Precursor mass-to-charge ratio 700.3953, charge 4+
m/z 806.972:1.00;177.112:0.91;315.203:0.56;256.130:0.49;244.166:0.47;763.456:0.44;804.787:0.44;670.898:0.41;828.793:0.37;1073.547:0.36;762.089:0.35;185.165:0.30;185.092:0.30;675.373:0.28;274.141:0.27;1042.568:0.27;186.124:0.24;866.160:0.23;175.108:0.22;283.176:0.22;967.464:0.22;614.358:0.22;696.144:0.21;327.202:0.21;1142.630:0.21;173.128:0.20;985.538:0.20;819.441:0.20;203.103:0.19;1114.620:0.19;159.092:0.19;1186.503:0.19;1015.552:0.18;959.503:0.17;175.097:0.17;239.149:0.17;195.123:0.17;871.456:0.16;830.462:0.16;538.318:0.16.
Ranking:
1) TTALKSIDENLSGKLLVLTRSQDAPK, probability 0.99
Formula: C121H212N34O41
Monoisotopic mass: 2797.5549 Da
Bonds covered: 16 of 25
Protein match: Isoleucine--tRNA ligase, cytoplasmic (IleRS, Q8MSW0)
Species: Drosophila melanogaster
Order taken from the database: S6-I7, G13-K14, L18-D23, P25-K26
Assigned peaks: 175.108: a2+, 185.092: b2-H2O+, 186.124: int(GK), 203.103: b2+, 244.166: y2+, 256.130: b3-H2O+, 274.141: b3+, 315.203: y3+, 538.318: y15+++, 614.358: y11++, 670.898: y12++, 696.144: p-NH3++++, 762.089: y21+++, 763.456: y14++, 804.787: y22+++, 806.972: y15++, 828.793: b23+++, 830.462: b8+, 866.160: y24+++, 959.503: b9+, 1015.552: y9+, 1042.568: y19++, 1073.547: b10+, 1114.620: y10+, 1142.630: y21++

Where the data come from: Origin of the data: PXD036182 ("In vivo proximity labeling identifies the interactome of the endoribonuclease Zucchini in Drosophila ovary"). The sample originates from Drosophila melanogaster. Experimental condition: material: ovary; genotype: transgenic Zucchini-TurboID; treatment: bait: Zucchini-TurboID; extract: streptavidin-enriched biotinylated peptides. The digestion used trypsin. Which instrument and fragmentation? Orbitrap Eclipse and HCD.